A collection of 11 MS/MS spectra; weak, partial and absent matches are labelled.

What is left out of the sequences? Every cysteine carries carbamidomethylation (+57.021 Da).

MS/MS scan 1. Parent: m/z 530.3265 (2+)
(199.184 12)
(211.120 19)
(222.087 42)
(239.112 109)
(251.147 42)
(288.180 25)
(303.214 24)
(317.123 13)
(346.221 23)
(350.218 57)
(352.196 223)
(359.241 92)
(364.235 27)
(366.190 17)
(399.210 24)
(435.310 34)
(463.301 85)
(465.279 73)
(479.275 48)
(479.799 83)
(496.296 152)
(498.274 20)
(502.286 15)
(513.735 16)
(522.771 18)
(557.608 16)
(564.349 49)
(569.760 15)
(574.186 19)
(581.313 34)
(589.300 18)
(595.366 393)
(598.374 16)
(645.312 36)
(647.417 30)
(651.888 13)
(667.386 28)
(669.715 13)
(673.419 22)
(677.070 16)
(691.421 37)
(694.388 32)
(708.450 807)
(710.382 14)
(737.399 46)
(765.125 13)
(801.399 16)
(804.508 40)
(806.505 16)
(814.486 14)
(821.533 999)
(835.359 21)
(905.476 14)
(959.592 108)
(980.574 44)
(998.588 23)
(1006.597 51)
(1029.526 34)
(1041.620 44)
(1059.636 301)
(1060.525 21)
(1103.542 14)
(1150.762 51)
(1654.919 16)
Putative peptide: THLIVHIAR
Conf.: confident
Molecular formula: C48H82N16O11; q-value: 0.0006; Organism: Mus musculus
Annotated peaks:
211.120 → a2
239.112 → b2
251.147 → int HL
350.218 → int IVH
352.196 → b3
359.241 → y3
364.235 → int HLI
463.301 → int HLIV
465.279 → b4
479.275 → y4-NH3
479.799 → y8 2+
496.296 → y4
564.349 → b5
595.366 → y5
691.421 → y6-NH3
708.450 → y6
804.508 → y7-NH3
814.486 → b7
821.533 → y7
1059.636 → precursor

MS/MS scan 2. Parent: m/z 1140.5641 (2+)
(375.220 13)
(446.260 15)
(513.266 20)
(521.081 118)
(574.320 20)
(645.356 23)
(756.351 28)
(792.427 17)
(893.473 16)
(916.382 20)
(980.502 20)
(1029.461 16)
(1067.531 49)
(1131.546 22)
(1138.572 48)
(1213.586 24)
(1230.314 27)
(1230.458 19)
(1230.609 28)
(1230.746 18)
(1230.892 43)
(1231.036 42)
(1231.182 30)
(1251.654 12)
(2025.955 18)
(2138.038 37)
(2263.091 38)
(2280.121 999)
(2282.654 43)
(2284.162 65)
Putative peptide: AALQENECLLASSTFAQAEVK
Conf.: confident
Molecular formula: C97H158N26O35S; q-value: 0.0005; Organism: Mus musculus
Annotated peaks:
375.220 → y3
446.260 → y4
513.266 → b5
574.320 → y5
645.356 → y6
756.351 → b7
792.427 → y7
893.473 → y8
916.382 → b8
980.502 → y9
1029.461 → b9
1067.531 → y10
1131.546 → precursor-H2O 2+
1138.572 → y11
1213.586 → b11
1251.654 → y12
2138.038 → y19
2280.121 → precursor

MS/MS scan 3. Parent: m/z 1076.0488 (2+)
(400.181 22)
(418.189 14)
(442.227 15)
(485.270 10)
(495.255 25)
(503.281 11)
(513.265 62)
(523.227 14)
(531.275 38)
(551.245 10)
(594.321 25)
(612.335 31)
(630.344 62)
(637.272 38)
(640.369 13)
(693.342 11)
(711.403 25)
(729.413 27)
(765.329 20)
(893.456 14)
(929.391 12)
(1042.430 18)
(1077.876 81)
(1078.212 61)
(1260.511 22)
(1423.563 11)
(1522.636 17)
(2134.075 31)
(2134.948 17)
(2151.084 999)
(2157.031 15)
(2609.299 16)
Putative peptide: TSNFTLVGSHTLSLSSVGDTK
Conf.: possible
Annotated peaks:
495.255 → y10-NH3 2+
551.245 → b5
693.342 → y7
893.456 → y9
2151.084 → precursor

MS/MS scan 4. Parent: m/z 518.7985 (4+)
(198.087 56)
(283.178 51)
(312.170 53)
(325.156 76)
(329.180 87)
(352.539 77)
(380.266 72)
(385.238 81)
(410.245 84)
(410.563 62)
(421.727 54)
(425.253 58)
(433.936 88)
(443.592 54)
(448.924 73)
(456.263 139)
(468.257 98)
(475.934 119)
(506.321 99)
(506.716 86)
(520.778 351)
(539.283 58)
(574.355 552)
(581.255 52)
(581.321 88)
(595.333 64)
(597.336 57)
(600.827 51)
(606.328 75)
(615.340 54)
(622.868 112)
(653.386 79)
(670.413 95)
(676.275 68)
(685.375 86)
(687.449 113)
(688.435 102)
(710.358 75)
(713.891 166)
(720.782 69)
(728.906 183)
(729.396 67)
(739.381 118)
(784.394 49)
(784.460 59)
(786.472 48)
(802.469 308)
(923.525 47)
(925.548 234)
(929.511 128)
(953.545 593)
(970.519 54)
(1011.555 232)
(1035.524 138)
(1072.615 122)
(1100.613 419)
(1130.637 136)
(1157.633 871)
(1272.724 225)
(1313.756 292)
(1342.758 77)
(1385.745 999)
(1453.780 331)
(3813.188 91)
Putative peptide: RRPLFPWFGLDIGGTLVK
Conf.: probable
Molecular formula: C100H154N26O22; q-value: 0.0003; Organism: Mus musculus
Annotated peaks:
329.180 → int IGGT
506.321 → b4-NH3
574.355 → y6
653.386 → b5-NH3
670.413 → b5
784.460 → y8-H2O
802.469 → y8
925.548 → a7
953.545 → b7
1072.615 → a8
1100.613 → b8
1157.633 → b9
1385.745 → b11

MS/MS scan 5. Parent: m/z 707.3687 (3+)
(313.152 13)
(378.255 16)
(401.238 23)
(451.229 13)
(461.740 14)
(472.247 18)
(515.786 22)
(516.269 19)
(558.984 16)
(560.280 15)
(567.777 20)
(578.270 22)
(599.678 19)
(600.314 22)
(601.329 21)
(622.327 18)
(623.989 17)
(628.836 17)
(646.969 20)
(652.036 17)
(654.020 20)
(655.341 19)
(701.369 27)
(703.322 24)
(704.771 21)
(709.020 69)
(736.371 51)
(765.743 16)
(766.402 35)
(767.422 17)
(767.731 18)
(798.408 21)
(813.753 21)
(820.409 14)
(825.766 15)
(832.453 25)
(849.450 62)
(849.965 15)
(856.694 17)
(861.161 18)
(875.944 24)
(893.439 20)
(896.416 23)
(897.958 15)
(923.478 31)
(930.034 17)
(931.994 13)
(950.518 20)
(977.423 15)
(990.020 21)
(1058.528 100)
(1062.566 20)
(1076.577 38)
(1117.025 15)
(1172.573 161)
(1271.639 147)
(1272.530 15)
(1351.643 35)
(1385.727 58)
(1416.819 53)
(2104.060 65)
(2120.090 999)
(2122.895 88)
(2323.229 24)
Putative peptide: NVRFWFAHNVLFNVSNR
Conf.: probable
Molecular formula: C99H142N30O23; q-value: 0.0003; Organism: Mus musculus
Annotated peaks:
578.270 → b9-NH3 2+
600.314 → y10 2+
701.369 → precursor-H2O 3+
736.371 → y6
766.402 → b12 2+
849.450 → y7
875.944 → y14 2+
1058.528 → b8
1062.566 → y9
1172.573 → b9
1271.639 → b10
2120.090 → precursor

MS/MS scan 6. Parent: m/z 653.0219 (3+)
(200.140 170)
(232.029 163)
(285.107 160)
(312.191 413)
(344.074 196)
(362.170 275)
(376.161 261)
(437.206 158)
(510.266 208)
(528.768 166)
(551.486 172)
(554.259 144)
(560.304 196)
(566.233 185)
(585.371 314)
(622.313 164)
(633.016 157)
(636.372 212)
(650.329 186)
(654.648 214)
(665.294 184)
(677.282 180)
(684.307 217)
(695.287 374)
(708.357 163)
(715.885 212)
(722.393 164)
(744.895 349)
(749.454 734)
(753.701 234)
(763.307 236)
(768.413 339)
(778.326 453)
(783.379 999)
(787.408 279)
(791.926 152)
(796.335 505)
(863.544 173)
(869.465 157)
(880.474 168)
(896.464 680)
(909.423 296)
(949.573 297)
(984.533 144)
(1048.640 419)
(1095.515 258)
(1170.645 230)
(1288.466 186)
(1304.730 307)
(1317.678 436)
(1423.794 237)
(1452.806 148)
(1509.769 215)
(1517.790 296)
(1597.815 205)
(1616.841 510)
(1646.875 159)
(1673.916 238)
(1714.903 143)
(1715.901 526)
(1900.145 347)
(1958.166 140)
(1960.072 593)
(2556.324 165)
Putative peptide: EHWNQTIVSLIYNVLK
Conf.: probable
Molecular formula: C91H141N23O25; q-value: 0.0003; Organism: Mus musculus
Annotated peaks:
636.372 → y5
677.282 → b5-H2O
695.287 → b5
749.454 → y6
778.326 → b6-H2O
796.335 → b6
909.423 → b7
949.573 → y8
1048.640 → y9
1095.515 → b9
1673.916 → y14-NH3

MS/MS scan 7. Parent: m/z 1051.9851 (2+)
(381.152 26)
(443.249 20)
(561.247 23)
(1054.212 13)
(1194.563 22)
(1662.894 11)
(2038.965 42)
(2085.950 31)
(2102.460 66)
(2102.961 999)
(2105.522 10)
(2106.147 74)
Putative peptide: DHQPCIIFM(ox)DEIDAIGGR
Conf.: possible
Annotated peaks:
381.152 → b3
2102.961 → precursor

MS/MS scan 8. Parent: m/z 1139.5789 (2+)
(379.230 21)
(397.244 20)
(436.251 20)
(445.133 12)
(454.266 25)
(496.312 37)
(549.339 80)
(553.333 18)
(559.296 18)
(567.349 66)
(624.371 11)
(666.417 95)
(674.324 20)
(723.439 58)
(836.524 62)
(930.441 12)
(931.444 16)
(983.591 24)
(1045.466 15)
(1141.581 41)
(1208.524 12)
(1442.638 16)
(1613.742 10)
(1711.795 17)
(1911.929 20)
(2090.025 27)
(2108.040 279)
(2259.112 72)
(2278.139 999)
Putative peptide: AVPVSIVGIFSYDGAQDQFHK
Conf.: confident
Molecular formula: C105H156N26O31; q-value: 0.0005; Organism: Mus musculus
Annotated peaks:
397.244 → int PVSI
436.251 → b5-H2O
454.266 → b5
496.312 → int PVSIV
549.339 → b6-H2O
553.333 → int PVSIVG
559.296 → y4
567.349 → b6
666.417 → b7
674.324 → y5
723.439 → b8
836.524 → b9
930.441 → y8
983.591 → b10
1045.466 → y9
1208.524 → y10
1442.638 → y12
1711.795 → y15
1911.929 → y17
2090.025 → y19-H2O
2108.040 → y19
2278.139 → precursor

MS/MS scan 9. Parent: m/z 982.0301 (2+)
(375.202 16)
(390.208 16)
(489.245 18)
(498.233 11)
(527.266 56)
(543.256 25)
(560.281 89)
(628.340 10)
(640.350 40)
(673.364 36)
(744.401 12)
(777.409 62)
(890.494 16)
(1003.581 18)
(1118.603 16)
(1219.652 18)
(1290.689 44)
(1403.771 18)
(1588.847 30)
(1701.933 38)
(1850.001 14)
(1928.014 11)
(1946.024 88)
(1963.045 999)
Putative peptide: NFLNAIATDIIHLHSQR
Conf.: confident
Molecular formula: C87H139N27O25; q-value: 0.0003; Organism: Mus musculus
Annotated peaks:
375.202 → b3
390.208 → y3
489.245 → b4
527.266 → y4
543.256 → b5-NH3
560.281 → b5
640.350 → y5
673.364 → b6
744.401 → b7
777.409 → y6
890.494 → y7
1003.581 → y8
1118.603 → y9
1219.652 → y10
1290.689 → y11
1403.771 → y12
1588.847 → y14
1701.933 → y15
1963.045 → precursor

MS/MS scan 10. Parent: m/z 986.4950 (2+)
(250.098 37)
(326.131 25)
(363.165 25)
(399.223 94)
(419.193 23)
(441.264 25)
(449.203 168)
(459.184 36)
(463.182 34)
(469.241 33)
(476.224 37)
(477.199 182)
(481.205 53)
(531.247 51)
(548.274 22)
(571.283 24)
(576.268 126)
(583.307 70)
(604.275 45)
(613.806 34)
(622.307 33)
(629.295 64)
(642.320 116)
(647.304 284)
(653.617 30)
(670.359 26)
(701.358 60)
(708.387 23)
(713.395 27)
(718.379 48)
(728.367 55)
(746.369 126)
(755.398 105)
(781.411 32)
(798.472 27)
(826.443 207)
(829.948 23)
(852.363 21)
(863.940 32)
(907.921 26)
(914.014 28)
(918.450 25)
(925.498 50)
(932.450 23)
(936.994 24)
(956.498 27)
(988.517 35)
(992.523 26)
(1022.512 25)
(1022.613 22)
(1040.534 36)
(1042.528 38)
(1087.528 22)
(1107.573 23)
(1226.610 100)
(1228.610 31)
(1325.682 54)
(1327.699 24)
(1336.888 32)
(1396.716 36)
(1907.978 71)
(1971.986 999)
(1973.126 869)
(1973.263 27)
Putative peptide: M(ox)TDLVAVWDVALSDGVHK
Conf.: confident
Molecular formula: C87H138N22O28S; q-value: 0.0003; Organism: Mus musculus
Annotated peaks:
399.223 → int DLVA
449.203 → a4
459.184 → b4-H2O
477.199 → b4
548.274 → a5
576.268 → b5
583.307 → b6-CH4SO
613.806 → y11 2+
629.295 → b6-H2O
642.320 → y6
647.304 → b6
718.379 → a7
728.367 → b7-H2O
746.369 → b7
755.398 → y7
826.443 → y8
925.498 → y9
932.450 → b8
1022.512 → y10-H2O
1040.534 → y10
1226.610 → y11
1325.682 → y12
1396.716 → y13
1971.986 → precursor

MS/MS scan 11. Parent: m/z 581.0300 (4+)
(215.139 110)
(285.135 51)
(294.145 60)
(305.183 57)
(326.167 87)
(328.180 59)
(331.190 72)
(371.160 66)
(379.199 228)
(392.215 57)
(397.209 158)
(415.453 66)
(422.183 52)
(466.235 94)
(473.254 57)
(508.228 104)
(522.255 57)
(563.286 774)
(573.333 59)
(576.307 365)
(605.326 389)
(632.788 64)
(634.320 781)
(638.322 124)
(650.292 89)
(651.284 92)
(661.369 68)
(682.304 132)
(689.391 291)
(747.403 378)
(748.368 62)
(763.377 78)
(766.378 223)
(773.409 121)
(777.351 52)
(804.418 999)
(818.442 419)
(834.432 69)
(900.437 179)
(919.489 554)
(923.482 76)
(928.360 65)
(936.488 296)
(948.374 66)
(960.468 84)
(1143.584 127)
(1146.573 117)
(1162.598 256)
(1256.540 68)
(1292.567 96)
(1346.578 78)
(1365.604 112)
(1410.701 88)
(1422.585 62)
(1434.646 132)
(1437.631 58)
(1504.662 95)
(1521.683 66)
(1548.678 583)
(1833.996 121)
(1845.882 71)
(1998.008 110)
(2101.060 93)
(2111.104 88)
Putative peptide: CPLHICITCHAANPANVSASK
Conf.: probable
Molecular formula: C96H157N31O30S3; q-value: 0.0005; Organism: Mus musculus
Annotated peaks:
305.183 → y3
392.215 → y4
508.228 → b4
605.326 → y6
682.304 → b11 2+
773.409 → y8
1292.567 → b10
1434.646 → b12
1548.678 → b13

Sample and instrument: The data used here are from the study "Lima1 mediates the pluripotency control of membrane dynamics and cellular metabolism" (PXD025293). Organism of origin: Mus musculus. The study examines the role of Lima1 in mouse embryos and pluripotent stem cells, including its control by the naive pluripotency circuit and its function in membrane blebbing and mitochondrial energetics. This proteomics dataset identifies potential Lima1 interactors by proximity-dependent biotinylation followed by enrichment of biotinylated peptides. The protease used was trypsin. Instrument: timsTOF Pro. These are deconvoluted peaks, so an ion of higher charge, the precursor included, can appear at its 1+ m/z.